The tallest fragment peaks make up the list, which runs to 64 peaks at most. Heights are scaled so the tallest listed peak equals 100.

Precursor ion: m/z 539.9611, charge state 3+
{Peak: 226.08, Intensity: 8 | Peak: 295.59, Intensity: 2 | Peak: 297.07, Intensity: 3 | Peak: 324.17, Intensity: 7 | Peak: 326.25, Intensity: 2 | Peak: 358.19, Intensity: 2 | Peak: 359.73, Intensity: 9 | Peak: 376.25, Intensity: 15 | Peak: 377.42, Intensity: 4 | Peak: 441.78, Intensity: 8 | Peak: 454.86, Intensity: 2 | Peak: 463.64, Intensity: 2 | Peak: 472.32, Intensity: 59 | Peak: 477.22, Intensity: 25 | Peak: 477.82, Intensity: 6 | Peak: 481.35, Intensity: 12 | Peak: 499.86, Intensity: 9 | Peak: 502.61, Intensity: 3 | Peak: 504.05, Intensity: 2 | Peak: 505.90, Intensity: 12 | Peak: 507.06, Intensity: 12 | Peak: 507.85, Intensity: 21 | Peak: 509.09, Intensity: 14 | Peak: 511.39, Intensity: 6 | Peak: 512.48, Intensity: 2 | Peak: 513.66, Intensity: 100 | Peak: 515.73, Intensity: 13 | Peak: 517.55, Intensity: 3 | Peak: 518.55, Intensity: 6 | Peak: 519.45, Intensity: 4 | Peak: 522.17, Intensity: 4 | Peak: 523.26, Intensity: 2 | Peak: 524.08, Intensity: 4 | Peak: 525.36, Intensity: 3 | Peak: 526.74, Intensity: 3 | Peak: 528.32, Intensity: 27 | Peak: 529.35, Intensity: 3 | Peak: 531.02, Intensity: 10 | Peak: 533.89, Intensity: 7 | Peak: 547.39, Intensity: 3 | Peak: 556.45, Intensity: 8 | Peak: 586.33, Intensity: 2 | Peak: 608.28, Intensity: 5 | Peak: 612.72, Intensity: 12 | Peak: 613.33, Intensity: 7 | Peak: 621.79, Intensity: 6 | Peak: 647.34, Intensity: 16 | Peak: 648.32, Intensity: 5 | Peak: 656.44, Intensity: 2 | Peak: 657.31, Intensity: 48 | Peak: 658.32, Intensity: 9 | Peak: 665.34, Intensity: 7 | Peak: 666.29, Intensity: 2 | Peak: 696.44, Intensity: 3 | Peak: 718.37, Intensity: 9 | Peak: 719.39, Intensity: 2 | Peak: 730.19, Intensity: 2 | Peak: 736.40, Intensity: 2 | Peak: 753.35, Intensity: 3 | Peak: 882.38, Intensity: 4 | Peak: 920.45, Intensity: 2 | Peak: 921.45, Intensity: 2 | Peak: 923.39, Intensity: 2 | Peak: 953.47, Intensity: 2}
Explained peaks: y7-H2O++ (472.32), b5 (657.31), b8++ (477.22), y8-H2O++ (507.85), y4-H2O (647.34), y1 (376.25), b11-H2O++ (612.72), y7++ (481.35), b9++ (505.90), y5-H2O (718.37), b5 13C (658.32), b7++ (441.78), b10++ (556.45), y4 (665.34), b11++ (621.79), y3 (608.28), b7 (882.38), y1 13C (377.42), b8 (953.47), y4 13C (666.29), b4 (586.33)
Peptide: (+229.16)-DSPGAPQAGTMK(+229.16) 99%
Modifications: a TMT 6/10/11-plex tag on the N-terminus and a TMT 6/10/11-plex tag on K12
Molecular formula: C63[13C]8H118N16[15N]2O22S
Explained intensity: 48%
Bonds covered: 7 of 11
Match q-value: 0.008

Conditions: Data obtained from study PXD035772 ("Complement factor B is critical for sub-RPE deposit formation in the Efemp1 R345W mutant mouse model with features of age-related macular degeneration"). Material from Mus musculus was analysed. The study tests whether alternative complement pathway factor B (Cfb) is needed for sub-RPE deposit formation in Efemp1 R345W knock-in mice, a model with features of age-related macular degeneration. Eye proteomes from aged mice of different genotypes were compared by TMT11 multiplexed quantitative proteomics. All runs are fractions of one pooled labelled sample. For digestion, trypsin was used. Instrument = Orbitrap Fusion Lumos; fragmentation = CID. MS2 resolution: low (0.5 m/z tolerance).